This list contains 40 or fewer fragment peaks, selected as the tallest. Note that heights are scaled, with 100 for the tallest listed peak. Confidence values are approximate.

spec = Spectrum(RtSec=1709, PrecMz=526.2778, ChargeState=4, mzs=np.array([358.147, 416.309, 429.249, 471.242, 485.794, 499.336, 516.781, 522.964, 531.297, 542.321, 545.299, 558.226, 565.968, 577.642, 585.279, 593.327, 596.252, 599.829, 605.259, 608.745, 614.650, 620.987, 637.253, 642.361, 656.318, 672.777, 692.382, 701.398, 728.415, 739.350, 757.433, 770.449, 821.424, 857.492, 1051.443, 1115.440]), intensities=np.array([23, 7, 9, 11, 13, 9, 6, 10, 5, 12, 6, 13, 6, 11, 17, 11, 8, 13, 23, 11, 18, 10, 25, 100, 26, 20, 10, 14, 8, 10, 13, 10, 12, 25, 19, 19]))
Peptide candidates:
  EIEM[+15.9949]QKEDLLSKPEQIR, 0.99
Modifications: oxidation on M4; Formula: C89H152N24O32S; Calculated mass: 2101.0725 Da; Precursor mass error: +4.5 ppm; Backbone bonds with an ion: 8 of 16; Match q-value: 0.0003; Observed mass: 2101.082 Da
Marked peaks:
429.249: y7++
485.794: y8++
542.321: y9++
545.299: y4
577.642: y14+++
642.361: y5
728.415: y12++
770.449: y6
857.492: y7

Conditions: The sample was sourced from Arabidopsis thaliana. Sample details: strain: Col-0; time: 2.5 weeks growth; medium: soil, 16 hour photoperiod. Peptides were produced with trypsin as the protease. Which instrument? Q Exactive.